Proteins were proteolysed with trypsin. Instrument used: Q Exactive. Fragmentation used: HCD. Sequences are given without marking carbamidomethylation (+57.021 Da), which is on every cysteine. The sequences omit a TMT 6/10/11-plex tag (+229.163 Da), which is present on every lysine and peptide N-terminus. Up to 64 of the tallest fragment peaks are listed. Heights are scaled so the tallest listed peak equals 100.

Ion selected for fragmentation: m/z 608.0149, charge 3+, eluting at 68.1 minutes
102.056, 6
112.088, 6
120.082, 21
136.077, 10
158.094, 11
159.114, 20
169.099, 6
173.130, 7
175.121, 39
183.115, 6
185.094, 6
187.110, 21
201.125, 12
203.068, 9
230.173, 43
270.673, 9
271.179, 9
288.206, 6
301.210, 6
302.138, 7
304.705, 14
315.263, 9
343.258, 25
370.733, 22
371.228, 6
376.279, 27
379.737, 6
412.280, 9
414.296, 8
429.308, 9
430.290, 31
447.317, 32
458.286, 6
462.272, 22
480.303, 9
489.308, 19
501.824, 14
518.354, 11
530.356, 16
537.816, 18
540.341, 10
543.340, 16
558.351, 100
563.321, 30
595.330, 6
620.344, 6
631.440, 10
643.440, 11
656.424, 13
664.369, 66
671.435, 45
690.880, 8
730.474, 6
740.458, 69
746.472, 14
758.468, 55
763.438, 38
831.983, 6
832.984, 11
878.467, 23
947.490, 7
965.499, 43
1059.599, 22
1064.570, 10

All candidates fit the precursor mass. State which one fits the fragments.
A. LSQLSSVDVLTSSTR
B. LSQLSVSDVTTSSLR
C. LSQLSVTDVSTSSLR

B.

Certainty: 0.99
Fragment matches:
175.121 → y1
288.206 → y2
462.272 → y4
563.321 → y5
664.369 → y6
763.438 → y7
878.467 → y8
965.499 → y9
1064.570 → y10
343.258 → b1
430.290 → b2
558.351 → b3
671.435 → b4
758.468 → b5
1059.599 → b8
158.094 → y1-NH3
271.179 → y2-NH3
947.490 → y9-H2O
412.280 → b2-H2O
540.341 → b3-H2O
740.458 → b5-H2O
315.263 → a1
530.356 → a3
643.440 → a4
730.474 → a5
159.114 → SV-CO internal
169.099 → SV-H2O internal
173.130 → LS-CO internal
183.115 → LS-H2O internal
187.110 → SV internal
201.125 → LS internal
203.068 → SD internal
302.138 → VSD internal
112.088 → Imm-R-NH3
230.173 → tag ion